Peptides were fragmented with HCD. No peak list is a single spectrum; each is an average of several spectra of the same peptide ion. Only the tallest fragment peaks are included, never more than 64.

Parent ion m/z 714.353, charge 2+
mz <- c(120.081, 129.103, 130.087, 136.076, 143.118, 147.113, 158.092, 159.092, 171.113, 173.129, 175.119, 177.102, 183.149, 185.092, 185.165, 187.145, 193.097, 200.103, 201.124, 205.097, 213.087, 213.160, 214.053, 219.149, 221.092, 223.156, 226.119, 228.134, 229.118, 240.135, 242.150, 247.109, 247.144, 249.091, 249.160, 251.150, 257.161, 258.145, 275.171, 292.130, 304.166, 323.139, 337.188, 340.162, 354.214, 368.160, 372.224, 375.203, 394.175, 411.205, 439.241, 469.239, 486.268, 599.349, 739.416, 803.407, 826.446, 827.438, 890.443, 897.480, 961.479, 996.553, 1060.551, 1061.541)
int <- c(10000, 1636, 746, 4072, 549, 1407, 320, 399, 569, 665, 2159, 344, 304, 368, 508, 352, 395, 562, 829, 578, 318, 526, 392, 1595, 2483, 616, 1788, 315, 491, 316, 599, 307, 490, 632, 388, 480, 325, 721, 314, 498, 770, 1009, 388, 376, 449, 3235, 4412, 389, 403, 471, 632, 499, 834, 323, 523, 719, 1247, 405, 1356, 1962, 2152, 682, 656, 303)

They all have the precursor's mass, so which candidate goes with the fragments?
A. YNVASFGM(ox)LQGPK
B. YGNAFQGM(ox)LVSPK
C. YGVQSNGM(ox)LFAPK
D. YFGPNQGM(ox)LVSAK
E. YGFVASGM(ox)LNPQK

Answer E: YGFVASGM(ox)LNPQK. b and y ions matched in the spectrum: 1 for A, 2 for B, 2 for C, 3 for D and 11 for E.

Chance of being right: 0.99
Assigned peaks:
ion	m/z
immonium F	120.081
y3	372.224
immonium Y	136.076
b3	368.160
b2	221.092
y9	961.479
y9-CH4SO	897.480
internal PQ	226.119
y1-H2O	129.103
internal FV-CO	219.149
y1	147.113
y8	890.443
y8-CH4SO	826.446
y4	486.268
internal GFV	304.166
y1-NH3	130.087
y2-NH3	258.145
y7	803.407
y10-CH4SO	996.553
y10	1060.551
internal GF	205.097
internal VA	171.113
internal VA-CO	143.118
y7-CH4SO	739.416
y4-NH3	469.239
internal FV	247.144
y3-H2O	354.214
y8-CH4SO+i	827.438
a2	193.097
internal GFVA	375.203
a3	340.162
internal GF-CO	177.102
y2-H2O	257.161
y5	599.349
internal LN	228.134
y2	275.171
y10+i	1061.541